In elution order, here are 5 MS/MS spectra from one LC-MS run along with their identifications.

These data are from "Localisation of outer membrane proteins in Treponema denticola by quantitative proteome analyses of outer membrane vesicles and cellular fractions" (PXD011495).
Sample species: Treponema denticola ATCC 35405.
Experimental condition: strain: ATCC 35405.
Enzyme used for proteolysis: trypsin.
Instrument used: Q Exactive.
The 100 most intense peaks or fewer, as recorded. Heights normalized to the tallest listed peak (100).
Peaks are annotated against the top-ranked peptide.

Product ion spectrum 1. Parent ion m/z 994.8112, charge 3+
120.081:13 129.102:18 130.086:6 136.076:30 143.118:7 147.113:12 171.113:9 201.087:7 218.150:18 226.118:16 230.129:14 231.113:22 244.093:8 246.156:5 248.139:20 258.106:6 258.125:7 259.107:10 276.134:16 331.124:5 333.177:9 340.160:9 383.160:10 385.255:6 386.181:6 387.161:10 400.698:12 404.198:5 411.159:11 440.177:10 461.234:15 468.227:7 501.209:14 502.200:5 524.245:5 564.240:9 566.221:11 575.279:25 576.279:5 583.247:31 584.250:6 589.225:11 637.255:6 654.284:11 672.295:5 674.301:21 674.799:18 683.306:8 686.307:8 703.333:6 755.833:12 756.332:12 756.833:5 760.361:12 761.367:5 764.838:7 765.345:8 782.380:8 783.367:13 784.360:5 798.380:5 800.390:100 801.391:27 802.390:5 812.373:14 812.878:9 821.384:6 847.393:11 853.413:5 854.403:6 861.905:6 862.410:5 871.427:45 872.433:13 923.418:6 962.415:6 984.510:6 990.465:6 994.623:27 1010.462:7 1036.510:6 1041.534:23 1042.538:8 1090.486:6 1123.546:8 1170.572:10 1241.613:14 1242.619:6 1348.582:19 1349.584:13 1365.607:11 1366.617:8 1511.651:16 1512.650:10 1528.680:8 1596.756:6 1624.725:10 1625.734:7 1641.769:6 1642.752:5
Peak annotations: 800.39 is y8 | 871.43 is y9 | 583.25 is int(PQNGAD) | 136.08 is immonium Y | 801.39 is y8 isotope | 575.28 is y6 | 1041.53 is y11 | 674.30 is b11-H2O^2+ | 248.14 is a2 | 1348.58 is b11-NH3 | 674.80 is b11-H2O^2+ isotope | 218.15 is y2 | 129.10 is y1-H2O | 1511.65 is b12-NH3 | 276.13 is b2 | 226.12 is int(PQ) | 461.23 is y5 | 1241.61 is y13 | 812.37 is b13-H2O^2+ | 501.21 is b4-H2O | 783.37 is y8-NH3 | 872.43 is y9 isotope | 1349.58 is b11-NH3 isotope | 120.08 is immonium F | 755.83 is b12-H2O^2+ | 760.36 is int(PVYRED) | 147.11 is y1 | 756.33 is b12-H2O^2+ isotope | 400.70 is y8^2+ | 589.23 is b5-NH3 | 1365.61 is b11 | 1624.73 is b13-NH3 | 259.11 is b2-NH3 | 1170.57 is y12 | 1512.65 is b12-NH3 isotope | 564.24 is int(YRED) | 812.88 is b13-H2O^2+ isotope | 333.18 is y3 | 171.11 is int(VA) | 340.16 is int(PQN) | 1366.62 is b11 isotope | 1042.54 is y11 isotope | 244.09 is int(QD) | 765.35 is b12^2+ isotope | 782.38 is y8-H2O | 683.31 is b11^2+ | 686.31 is y7-NH3 | 1528.68 is b12 | 143.12 is int(VA-CO) | 1625.73 is b13-NH3 isotope | 258.13 is b2-H2O | 201.09 is int(AE) | 764.84 is b12^2+ | 258.11 is int(AEG) | 386.18 is b3-H2O | 1242.62 is y13 isotope | 861.91 is b14-H2O^2+ | 584.25 is int(PQNGAD) isotope | 854.40 is y9-NH3 | 1641.77 is b13 | 990.47 is b17-H2O^2+ | 984.51 is y10 | 130.09 is y1-NH3 | 821.38 is b13^2+ | 703.33 is y7 | 756.83 is b12-H2O^2+ 2nd isotope | 853.41 is y9-H2O | 404.20 is b3 | 331.12 is int(QDS) | 761.37 is int(PVYRED) isotope | 862.41 is b14-H2O^2+ isotope | 784.36 is b7-H2O | 576.28 is y6 isotope | 802.39 is y8 2nd isotope
Best hit: QFQDSPVYREDYLVAEGIAPQNGADAK via the M+1 peak (confident)
Chemical formula: C131H197N35O45
Calculated mass: 2980.4203 Da
From protein: RNA-binding protein KhpB N-terminal domain-containing protein (TDE_2682, Q73J93)
Taxon: Treponema denticola

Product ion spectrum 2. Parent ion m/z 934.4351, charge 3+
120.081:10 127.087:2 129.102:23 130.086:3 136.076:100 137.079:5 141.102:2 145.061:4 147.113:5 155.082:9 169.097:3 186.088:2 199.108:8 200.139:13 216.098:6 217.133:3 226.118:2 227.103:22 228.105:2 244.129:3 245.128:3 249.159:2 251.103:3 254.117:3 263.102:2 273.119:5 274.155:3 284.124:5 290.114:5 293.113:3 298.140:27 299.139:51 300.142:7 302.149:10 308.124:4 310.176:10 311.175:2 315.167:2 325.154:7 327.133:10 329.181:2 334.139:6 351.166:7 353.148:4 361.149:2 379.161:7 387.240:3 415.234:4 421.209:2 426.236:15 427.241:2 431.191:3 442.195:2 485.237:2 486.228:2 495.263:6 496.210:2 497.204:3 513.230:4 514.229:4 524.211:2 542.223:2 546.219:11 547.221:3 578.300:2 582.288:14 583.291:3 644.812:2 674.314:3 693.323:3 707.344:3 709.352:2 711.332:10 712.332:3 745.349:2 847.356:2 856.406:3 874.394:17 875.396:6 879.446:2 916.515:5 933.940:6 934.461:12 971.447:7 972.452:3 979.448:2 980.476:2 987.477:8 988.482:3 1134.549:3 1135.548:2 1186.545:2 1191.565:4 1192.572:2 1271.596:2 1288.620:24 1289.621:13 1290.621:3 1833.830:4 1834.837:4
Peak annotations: 136.08 is immonium Y | 299.14 is a2 | 298.14 is int(APE) | 1288.62 is y11 | 129.10 is y1-H2O | 227.10 is int(PE) | 874.39 is y7 | 426.24 is int(PEAK) | 582.29 is y5 | 1289.62 is y11 isotope | 200.14 is int(AK) | 546.22 is int(PADFD) | 310.18 is y2 | 711.33 is y6 | 302.15 is int(PGF) | 120.08 is immonium F | 327.13 is b2 | 155.08 is int(PG) | 987.48 is y8 | 199.11 is int(PE-CO) | 379.16 is int(YSGA) | 300.14 is a2 isotope | 216.10 is int(SGA) | 875.40 is y7 isotope | 334.14 is int(ADF) | 137.08 is immonium Y isotope | 284.12 is int(PAD) | 147.11 is y1 | 273.12 is int(SGQ) | 290.11 is int(YSG-H2O) | 1191.57 is y10 | 308.12 is int(YSG) | 1833.83 is y16 | 1834.84 is y16 isotope | 514.23 is a5 | 415.23 is int(PGFL) | 145.06 is int(SG) | 293.11 is int(YE) | 547.22 is int(PADFD) isotope | 1134.55 is y9 | 988.48 is y8 isotope | 169.10 is int(AP) | 583.29 is y5 isotope | 1290.62 is y11 2nd isotope | 251.10 is int(YS) | 712.33 is y6 isotope | 693.32 is y6-H2O | 431.19 is int(PADF) | 130.09 is y1-NH3 | 707.34 is int(PGFLYE) | 421.21 is y3-NH3 | 578.30 is int(PGFLY) | 141.10 is int(AP-CO) | 1271.60 is y11-NH3 | 427.24 is int(PEAK) isotope | 542.22 is b5 | 1192.57 is y10 isotope | 186.09 is int(GQ) | 263.10 is int(DF) | 524.21 is b5-H2O | 485.24 is y8-H2O^2+ | 644.81 is y11^2+ | 228.11 is int(PE) isotope | 329.18 is int(EAK) | 226.12 is int(GAP) | 1135.55 is y9 isotope | 127.09 is int(PG-CO)
Best hit: YYSGAPEAKPADFDPGFLYESGQYK via the M+1 peak (confident)
Chemical formula: C131H178N28O41
Calculated mass: 2799.2704 Da
From protein: Lipoprotein (TDE_0803, Q73PJ6)
Taxon: Treponema denticola

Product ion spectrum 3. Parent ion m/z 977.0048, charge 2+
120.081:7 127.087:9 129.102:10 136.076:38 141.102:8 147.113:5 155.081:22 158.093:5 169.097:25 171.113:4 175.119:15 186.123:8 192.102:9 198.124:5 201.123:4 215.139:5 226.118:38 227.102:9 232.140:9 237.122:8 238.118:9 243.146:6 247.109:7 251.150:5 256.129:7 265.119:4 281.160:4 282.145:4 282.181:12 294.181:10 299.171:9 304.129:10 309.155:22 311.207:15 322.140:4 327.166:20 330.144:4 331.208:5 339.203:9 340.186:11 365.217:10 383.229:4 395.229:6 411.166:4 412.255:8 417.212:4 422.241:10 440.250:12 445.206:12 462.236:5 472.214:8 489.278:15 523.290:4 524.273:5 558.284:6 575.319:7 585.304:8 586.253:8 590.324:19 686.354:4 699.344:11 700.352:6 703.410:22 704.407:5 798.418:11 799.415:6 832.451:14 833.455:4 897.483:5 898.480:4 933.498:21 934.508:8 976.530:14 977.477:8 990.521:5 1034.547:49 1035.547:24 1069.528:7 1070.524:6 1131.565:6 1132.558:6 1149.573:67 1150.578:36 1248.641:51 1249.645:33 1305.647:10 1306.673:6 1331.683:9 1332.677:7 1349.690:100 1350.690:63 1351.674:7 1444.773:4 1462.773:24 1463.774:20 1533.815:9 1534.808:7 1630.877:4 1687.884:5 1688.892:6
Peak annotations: 1349.69 is y13 | 1149.57 is y11 | 1350.69 is y13 isotope | 1248.64 is y12 | 1034.55 is y10 | 136.08 is immonium Y | 226.12 is int(GPA) | 1150.58 is y11 isotope | 1249.65 is y12 isotope | 169.10 is int(PA) | 1035.55 is y10 isotope | 1462.77 is y14 | 703.41 is y7 | 155.08 is int(GP) | 933.50 is y9 | 327.17 is int(TGPA) | 1463.77 is y14 isotope | 590.32 is y6 | 175.12 is y1 | 489.28 is y5 | 832.45 is y8 | 282.18 is int(PAL) | 304.13 is b3-H2O | 127.09 is int(GP-CO) | 232.14 is y2 | 1331.68 is y13-H2O | 1533.82 is y15 | 339.20 is int(GPAL) | 238.12 is int(TGP-H2O) | 472.21 is b5-H2O | 585.30 is b6-H2O | 141.10 is int(PA-CO) | 934.51 is y9 isotope | 237.12 is a2 | 256.13 is int(TGP) | 1332.68 is y13-H2O isotope | 1534.81 is y15 isotope | 247.11 is b2-H2O | 1131.57 is y11-H2O | 1688.89 is y17 isotope | 158.09 is y1-NH3 | 331.21 is y3 | 215.14 is int(LT) | 1687.88 is y17 | 1630.88 is y16 | 383.23 is int(PALT) | 265.12 is b2 | 322.14 is b3 | 686.35 is b7-H2O | 833.46 is y8 isotope | 1444.77 is y14-H2O | 201.12 is int(TV)
Best hit: YTGPALTVDTTELTGTVGR via the M+1 peak (confident)
Chemical formula: C84H138N22O31
Calculated mass: 1950.9898 Da
From protein: Bacterial repeat domain-containing protein (TDE_0741, Q73PQ6)
Taxon: Treponema denticola

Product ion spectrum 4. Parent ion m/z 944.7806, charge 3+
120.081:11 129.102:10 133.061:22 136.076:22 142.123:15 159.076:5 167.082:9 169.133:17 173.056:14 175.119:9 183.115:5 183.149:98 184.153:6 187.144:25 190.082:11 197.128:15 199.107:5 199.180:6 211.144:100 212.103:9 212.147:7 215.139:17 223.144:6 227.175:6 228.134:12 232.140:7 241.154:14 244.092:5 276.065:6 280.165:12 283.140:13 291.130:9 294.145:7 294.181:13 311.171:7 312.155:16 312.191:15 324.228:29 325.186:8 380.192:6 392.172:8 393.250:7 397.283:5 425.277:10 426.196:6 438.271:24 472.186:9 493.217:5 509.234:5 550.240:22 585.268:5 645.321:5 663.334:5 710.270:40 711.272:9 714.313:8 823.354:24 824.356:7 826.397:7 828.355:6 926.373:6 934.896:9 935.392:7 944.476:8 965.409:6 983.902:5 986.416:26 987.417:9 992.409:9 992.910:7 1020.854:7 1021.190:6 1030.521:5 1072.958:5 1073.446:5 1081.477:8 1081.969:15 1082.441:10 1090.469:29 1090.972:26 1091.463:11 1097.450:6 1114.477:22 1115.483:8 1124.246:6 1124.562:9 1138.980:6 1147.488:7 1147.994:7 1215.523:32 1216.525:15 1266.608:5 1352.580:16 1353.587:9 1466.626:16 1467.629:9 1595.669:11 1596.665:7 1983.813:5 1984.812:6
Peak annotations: 211.14 is int(PL) | 183.15 is int(PL-CO) | 710.27 is y6 | 1215.52 is y10 | 324.23 is int(PLL) | 1090.47 is y18^2+ | 986.42 is y8 | 1090.97 is y18^2+ isotope | 187.14 is a2 | 823.35 is y7 | 438.27 is int(PLLN) | 136.08 is immonium Y | 1114.48 is y9 | 550.24 is y5 | 215.14 is b2 | 312.16 is int(PVD) | 1352.58 is y11 | 1466.63 is y12 | 312.19 is b3 | 1216.53 is y10 isotope | 197.13 is b2-H2O | 294.18 is b3-H2O | 228.13 is int(LN) | 1595.67 is y13 | 425.28 is b4 | 711.27 is y6 isotope | 472.19 is int(PVDC(cam)) | 1353.59 is y11 isotope | 212.10 is int(NP) | 934.90 is y15^2+ | 987.42 is y8 isotope | 992.41 is y16^2+ | 1467.63 is y12 isotope | 175.12 is y1 | 1115.48 is y9 isotope | 714.31 is int(PVDC(cam)LE) | 325.19 is int(LNP) | 392.17 is y3 | 1596.67 is y13 isotope | 935.39 is y15^2+ isotope | 232.14 is y2 | 992.91 is y16^2+ isotope | 1147.99 is y19^2+ isotope | 1147.49 is y19^2+ | 311.17 is int(NPV) | 212.15 is int(PL) isotope | 824.36 is y7 isotope | 184.15 is int(PL-CO) isotope | 926.37 is y15-NH3^2+ | 199.18 is int(LL-CO) | 227.18 is int(LL) | 1138.98 is y19-NH3^2+ | 1097.45 is y9-NH3 | 276.07 is int(DC(cam)) | 1984.81 is y16 isotope | 426.20 is int(NPVD) | 244.09 is int(EN) | 983.90 is y16-NH3^2+ | 397.28 is a4 | 1983.81 is y16 | 585.27 is int(PVDC(cam)L) | 493.22 is y4 | 199.11 is int(TP) | 159.08 is int(GT)
Best hit: ITPLLNPVDC(cam)LENHTQYIC(cam)GTC(cam)GR via the M+1 peak (confident)
Chemical formula: C119H191N35O39S3
Calculated mass: 2830.3201 Da
From protein: Uncharacterized protein (TDE_2416, Q73JK2)
Taxon: Treponema denticola

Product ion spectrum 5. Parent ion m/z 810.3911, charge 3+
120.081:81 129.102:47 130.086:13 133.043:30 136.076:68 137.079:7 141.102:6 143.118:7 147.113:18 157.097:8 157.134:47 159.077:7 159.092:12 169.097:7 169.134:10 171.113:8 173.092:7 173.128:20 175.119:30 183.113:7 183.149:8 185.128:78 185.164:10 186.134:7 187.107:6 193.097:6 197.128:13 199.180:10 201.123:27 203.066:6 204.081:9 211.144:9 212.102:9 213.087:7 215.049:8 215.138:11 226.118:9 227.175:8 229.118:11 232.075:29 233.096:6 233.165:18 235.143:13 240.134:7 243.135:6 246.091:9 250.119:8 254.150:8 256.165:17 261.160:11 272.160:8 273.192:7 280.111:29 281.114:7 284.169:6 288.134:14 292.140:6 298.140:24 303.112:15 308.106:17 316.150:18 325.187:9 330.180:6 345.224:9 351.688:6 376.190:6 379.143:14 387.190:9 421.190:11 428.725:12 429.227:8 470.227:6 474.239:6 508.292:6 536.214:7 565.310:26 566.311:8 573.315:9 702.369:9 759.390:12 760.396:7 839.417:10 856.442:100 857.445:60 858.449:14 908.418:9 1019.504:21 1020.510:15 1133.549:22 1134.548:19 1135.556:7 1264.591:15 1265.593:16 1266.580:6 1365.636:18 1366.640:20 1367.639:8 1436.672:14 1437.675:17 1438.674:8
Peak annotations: 856.44 is y8 | 120.08 is immonium F | 185.13 is b2 | 136.08 is immonium Y | 857.45 is y8 isotope | 157.13 is a2 | 175.12 is y1 | 133.04 is immonium C(cam) | 232.08 is int(AC(cam)) | 280.11 is int(C(cam)F-CO) | 201.12 is int(SL) | 565.31 is y5 | 298.14 is int(LDS-H2O) | 1133.55 is y10 | 1019.50 is y9 | 1366.64 is y12 isotope | 173.13 is int(SL-CO) | 1134.55 is y10 isotope | 316.15 is int(LDS) | 233.17 is int(FL-CO) | 1365.64 is y12 | 1437.68 is y13 isotope | 308.11 is int(C(cam)F) | 256.17 is b3 | 1265.59 is y11 isotope | 1020.51 is y9 isotope | 303.11 is int(AAC(cam)) | 1264.59 is y11 | 1436.67 is y13 | 858.45 is y8 2nd isotope | 379.14 is int(AC(cam)F) | 759.39 is y7 | 428.73 is y8^2+ | 229.12 is int(LD) | 261.16 is int(FL) | 421.19 is int(C(cam)FL) | 839.42 is y8-NH3 | 246.09 is int(MN) | 345.22 is y3 | 702.37 is y6 | 387.19 is int(DSLA) | 204.08 is int(AC(cam)-CO) | 254.15 is int(SLA-H2O) | 1367.64 is y12 2nd isotope | 272.16 is int(SLA) | 429.23 is y8^2+ isotope | 1438.67 is y13 2nd isotope | 566.31 is y5 isotope | 171.11 is int(GI) | 173.09 is int(AT) | 760.40 is y7 isotope | 137.08 is immonium Y isotope | 536.21 is int(C(cam)FLD) | 1135.56 is y10 2nd isotope | 281.11 is int(C(cam)F-CO) isotope | 183.11 is int(SL-H2O) | 143.12 is int(GI-CO) | 186.13 is b2 isotope | 351.69 is y6^2+ | 203.07 is int(DS) | 233.10 is int(TM) | 508.29 is y4 | 292.14 is int(PGH)
Best hit: LAAC(cam)FLDSLATMNYPGHGYGIR via the M+2 peak (confident)
Chemical formula: C108H163N29O31S2
Calculated mass: 2426.1511 Da
From protein: Alpha-1,4 glucan phosphorylase (glgP, Q73JK7)
Taxon: Treponema denticola